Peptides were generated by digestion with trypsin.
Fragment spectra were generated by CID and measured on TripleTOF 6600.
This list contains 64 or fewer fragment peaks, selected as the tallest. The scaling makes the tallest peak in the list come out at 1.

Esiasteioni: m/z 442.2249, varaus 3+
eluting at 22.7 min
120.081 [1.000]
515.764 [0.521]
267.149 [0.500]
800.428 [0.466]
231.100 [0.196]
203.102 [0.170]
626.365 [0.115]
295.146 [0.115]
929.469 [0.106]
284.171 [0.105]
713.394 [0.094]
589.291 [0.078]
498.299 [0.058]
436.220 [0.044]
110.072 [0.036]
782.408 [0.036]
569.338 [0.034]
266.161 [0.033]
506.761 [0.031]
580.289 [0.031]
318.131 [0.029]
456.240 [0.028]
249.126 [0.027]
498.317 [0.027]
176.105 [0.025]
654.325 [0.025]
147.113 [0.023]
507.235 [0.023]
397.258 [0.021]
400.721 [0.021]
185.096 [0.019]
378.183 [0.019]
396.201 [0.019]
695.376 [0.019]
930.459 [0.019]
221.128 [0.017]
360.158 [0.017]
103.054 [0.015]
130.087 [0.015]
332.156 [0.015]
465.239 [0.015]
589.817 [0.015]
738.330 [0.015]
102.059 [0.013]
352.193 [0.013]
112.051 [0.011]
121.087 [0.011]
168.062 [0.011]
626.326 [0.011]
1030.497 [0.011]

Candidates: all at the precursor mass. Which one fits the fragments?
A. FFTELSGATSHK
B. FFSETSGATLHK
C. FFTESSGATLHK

Select C (FFTESSGATLHK). Matching the b and y ions to the spectrum gives 10 for A, 11 for B and 14 for C.

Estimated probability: 99%
Ions assigned: 120.081 immonium F; 515.764 y_10^2; 267.149 a_2; 800.428 y_8; 231.100 internal TE; 203.102 internal TE-28; 626.365 y_6; 295.146 b_2; 929.469 y_9; 284.171 y_2; 713.394 y_7; 589.291 y_11^2; 498.299 y_4; 436.220 p-18^3; 110.072 immonium H; 782.408 y_8-18; 569.338 y_5; 266.161 y_2-18; 506.761 y_10-18^2; 580.289 y_11-18^2; 318.131 internal TES; 456.240 y_9-18^2; 147.113 y_1; 397.258 y_3; 400.721 y_8^2; 378.183 b_3-18; 695.376 y_7-18; 130.087 y_1-17; 465.239 y_9^2